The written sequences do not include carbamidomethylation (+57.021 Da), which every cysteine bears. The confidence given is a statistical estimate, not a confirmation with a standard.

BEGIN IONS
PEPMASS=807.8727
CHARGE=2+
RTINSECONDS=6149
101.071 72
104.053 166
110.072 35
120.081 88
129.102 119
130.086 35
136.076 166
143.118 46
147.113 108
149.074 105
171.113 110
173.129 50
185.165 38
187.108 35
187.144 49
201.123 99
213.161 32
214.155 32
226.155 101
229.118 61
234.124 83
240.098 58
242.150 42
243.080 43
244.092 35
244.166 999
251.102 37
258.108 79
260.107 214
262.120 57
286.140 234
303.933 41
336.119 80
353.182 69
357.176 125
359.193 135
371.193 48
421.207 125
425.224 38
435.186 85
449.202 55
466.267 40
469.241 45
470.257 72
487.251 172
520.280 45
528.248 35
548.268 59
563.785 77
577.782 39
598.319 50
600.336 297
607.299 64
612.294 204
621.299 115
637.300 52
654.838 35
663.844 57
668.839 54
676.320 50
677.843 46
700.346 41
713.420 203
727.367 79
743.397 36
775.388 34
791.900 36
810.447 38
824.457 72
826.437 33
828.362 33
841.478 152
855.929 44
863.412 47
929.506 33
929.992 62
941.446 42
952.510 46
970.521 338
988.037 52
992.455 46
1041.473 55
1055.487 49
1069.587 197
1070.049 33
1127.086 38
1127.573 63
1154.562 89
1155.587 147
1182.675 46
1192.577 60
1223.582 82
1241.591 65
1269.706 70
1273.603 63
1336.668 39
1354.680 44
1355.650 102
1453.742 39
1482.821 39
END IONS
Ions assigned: Imm-Q (101.071) | Imm-M (104.053) | Imm-F (120.081) | y1-H2O (129.102) | y1-NH3 (130.086) | Imm-Y (136.076) | y1 (147.113) | b2-NH3 (243.080) | b2 (260.107) | y3 (425.224) | y5 (700.346) | y6 (863.412) | y7 (992.455) | y9 (1192.577) | y10 (1355.650)
Candidates:
1. MQYSLEYFQFMK | 90%
PTMs: none
Precursor mass error: +3.1 ppm
Intensity explained: 16%
Cleavages seen: 7 of 11
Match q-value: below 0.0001
Protein match: Ubiquitin carboxyl-terminal hydrolase 9X (Usp9x, P70398)
Organism: Mus musculus
Observed mass: 1613.731 Da

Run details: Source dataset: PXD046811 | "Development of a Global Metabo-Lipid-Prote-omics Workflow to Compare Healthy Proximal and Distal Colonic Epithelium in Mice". Source species: Mus musculus. Experimental condition: genotype: wild type; health: healthy. Digestion was done with trypsin. These are HCD spectra acquired on Q Exactive HF-X.